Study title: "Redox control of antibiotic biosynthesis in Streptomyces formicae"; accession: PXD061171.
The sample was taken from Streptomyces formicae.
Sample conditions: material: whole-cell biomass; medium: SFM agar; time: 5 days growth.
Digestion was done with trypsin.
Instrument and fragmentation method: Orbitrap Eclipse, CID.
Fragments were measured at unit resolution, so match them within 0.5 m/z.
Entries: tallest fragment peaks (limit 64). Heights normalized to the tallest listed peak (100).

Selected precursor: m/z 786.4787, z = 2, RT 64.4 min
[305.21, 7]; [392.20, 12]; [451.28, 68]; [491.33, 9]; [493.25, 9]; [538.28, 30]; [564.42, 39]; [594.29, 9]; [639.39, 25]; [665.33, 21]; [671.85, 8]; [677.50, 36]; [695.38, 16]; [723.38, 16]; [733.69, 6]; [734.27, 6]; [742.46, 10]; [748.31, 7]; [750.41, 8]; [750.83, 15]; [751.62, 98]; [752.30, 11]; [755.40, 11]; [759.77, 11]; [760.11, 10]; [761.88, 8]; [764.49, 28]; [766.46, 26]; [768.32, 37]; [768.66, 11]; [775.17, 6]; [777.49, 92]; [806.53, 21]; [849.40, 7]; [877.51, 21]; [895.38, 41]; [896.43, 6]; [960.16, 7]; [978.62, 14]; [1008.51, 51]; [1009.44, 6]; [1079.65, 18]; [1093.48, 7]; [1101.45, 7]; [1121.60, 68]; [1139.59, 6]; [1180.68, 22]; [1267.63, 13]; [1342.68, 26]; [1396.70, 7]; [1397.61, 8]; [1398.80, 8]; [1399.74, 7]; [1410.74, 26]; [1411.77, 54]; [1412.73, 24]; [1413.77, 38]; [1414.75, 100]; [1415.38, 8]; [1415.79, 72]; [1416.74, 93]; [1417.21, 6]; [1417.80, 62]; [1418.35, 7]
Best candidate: (tmtpro)-STTTAELLK(tmtpro)
ID confidence: confident
Modifications: a TMTpro tag on the N-terminus and a TMTpro tag on K9; Elemental formula: C57[13C]14H124N12[15N]4O22; Calculated monoisotopic mass: 1570.9427 Da; Bonds covered: 8 of 8; Protein: Enoyl-CoA hydratase / 3-hydroxyacyl-CoA dehydrogenase / 3-hydroxybutyryl-CoA epimerase (KY5_6197c, A0A291QIE8); Protein positions: 2-10; Precursor neutral mass: 1570.943 Da; Order taken from the database: none
Peak annotations: b1 at 392.20 | y1 at 451.28 | b2 at 493.25 | y2 at 564.42 | b3 at 594.29 | y3 at 677.50 | b4 at 695.38 | b5-H2O at 748.31 | b5 at 766.46 | prec-H2O^2 at 777.49 | y4 at 806.53 | y5 at 877.51 | b6 at 895.38 | b6+i at 896.43 | y6 at 978.62 | b7 at 1008.51 | b7+i at 1009.44 | y7 at 1079.65 | b8 at 1121.60 | y8 at 1180.68